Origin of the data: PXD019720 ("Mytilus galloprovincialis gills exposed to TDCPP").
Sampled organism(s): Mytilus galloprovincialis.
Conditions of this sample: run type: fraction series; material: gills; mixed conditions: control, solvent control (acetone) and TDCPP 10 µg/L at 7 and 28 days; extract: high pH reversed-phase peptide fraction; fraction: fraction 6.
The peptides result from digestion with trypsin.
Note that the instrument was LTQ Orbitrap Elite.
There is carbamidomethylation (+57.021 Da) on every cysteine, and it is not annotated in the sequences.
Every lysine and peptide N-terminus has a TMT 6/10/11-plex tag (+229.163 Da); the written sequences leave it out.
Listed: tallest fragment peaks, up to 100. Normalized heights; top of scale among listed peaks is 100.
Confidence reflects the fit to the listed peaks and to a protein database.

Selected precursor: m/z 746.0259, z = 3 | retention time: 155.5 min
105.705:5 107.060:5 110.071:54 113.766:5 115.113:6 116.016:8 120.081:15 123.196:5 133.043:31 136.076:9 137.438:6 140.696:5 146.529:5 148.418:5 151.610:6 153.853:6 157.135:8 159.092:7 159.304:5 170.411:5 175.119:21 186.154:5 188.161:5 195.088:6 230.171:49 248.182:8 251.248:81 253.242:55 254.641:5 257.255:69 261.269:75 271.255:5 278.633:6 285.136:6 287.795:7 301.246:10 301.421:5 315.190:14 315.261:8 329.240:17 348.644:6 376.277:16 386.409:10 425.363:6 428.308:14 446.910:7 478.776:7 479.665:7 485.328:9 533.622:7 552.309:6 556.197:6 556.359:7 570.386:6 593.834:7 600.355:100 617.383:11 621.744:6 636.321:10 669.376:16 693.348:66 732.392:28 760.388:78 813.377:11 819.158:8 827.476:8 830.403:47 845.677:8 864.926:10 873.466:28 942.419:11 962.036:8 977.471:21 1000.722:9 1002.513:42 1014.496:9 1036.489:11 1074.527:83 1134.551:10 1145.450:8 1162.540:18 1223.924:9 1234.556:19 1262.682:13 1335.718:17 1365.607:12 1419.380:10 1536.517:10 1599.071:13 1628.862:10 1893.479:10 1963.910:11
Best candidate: VVGDCIECPFHGWQFR
ID confidence: 99%
Other contenders: none close
Chemical formula: C98[13C]4H147N26[15N]O26S2 | Calculated monoisotopic mass: 2235.0557 Da | Matched intensity: 51% | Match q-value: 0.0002 | Species: Mytilus galloprovincialis
What each peak is:
110.071 → imm(H)
120.081 → imm(F)
133.043 → imm(C(cam))
159.092 → imm(W)
175.119 → y1
195.088 → internal-HG
230.171 → whole tag
285.136 → internal-FH
301.246 → a1
329.240 → b1
428.308 → b2
485.328 → b3
600.355 → b4
636.321 → y4
693.348 → y5
732.392 → a5
760.388 → b5
813.377 → y6-17
830.403 → y6
873.466 → b6
977.471 → y7
1002.513 → b7
1074.527 → y8
1134.551 → a8
1162.540 → b8
1234.556 → y9